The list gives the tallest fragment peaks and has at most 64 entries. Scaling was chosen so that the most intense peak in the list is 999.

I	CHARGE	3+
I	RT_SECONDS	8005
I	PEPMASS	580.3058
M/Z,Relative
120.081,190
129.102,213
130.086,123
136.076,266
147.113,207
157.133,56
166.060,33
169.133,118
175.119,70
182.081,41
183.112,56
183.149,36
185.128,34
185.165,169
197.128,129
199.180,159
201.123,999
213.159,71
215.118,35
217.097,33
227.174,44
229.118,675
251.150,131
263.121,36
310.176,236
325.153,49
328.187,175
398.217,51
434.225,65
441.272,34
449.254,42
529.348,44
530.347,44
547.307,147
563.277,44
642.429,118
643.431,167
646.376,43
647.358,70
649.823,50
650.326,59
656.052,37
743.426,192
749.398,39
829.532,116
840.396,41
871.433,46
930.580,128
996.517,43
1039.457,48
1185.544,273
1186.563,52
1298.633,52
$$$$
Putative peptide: DLVLLGEQFREEYK, 0.99
Modified residues: none | Explained intensity: 63% | Backbone bonds with an ion: 7 of 13 | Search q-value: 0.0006 | Observed mass: 1737.896 Da | Residues whose order the peaks leave open: D1-L2, G6-Q8, F9-E12
Matched peaks:
147.113	y1
310.176	y2
871.433	y6
1185.544	y9
1298.633	y10
649.823	y10(2+)
229.118	b2
328.187	b3
441.272	b4
129.102	y1-H2O
130.086	y1-NH3
201.123	a2
185.165	internal-LV-CO
199.180	internal-LL-CO
213.159	internal-LV
227.174	internal-LL
120.081	immonium F
136.076	immonium Y
650.326	y10(2+) 13C

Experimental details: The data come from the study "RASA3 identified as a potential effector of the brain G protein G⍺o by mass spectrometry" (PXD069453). Sample source (organism): Mus musculus. Experimental condition: material: whole brain lysate immunoprecipitate; treatment: anti-Gαo IP, GDP; dose: 100 µM nucleotide; extract: gel plug in-gel tryptic digest. Peptides were produced with trypsin as the protease. The spectra were recorded on Q Exactive Plus.